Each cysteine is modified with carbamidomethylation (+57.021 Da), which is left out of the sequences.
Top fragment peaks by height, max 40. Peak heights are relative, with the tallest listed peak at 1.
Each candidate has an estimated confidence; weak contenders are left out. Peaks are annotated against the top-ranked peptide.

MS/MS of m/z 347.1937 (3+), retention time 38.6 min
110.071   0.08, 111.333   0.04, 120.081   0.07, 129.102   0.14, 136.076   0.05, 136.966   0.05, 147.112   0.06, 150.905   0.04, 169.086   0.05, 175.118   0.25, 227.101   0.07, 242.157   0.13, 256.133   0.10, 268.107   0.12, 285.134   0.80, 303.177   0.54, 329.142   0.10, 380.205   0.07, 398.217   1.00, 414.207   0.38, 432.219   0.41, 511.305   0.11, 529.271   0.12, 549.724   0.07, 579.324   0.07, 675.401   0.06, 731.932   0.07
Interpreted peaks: 175.118 y1, 303.177 y2, 432.219 y3, 529.271 y4, 285.134 b2, 398.217 b3, 511.305 b4, 414.207 y3-H2O, 256.133 y4-H2O++, 380.205 b3-H2O, 227.101 internal PE, 110.071 imm(H), 120.081 imm(F)
Proposed peptide: FHLLPEQR (99%)
Source protein: Kelch-like protein 17 (KLHL17, Q6TDP4); Taxon: Homo sapiens

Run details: Origin (species): Homo sapiens. Digestion of the proteins employed trypsin. Acquired with HCD fragmentation.